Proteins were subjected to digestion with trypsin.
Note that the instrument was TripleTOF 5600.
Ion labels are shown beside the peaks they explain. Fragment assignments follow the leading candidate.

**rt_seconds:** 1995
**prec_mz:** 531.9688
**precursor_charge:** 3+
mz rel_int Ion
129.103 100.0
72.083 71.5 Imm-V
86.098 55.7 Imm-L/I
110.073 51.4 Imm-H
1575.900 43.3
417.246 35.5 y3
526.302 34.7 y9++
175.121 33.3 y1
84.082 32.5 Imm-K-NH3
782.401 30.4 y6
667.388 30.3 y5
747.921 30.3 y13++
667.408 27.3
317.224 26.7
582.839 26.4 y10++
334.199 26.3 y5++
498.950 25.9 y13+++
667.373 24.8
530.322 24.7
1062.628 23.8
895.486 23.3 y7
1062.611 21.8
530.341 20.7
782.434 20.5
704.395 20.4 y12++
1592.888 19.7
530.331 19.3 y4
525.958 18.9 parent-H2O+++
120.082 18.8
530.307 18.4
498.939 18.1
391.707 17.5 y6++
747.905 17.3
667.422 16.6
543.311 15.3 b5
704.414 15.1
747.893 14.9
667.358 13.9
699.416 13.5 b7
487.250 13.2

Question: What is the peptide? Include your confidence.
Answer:
- VSDKLGVIDHLLER: 99%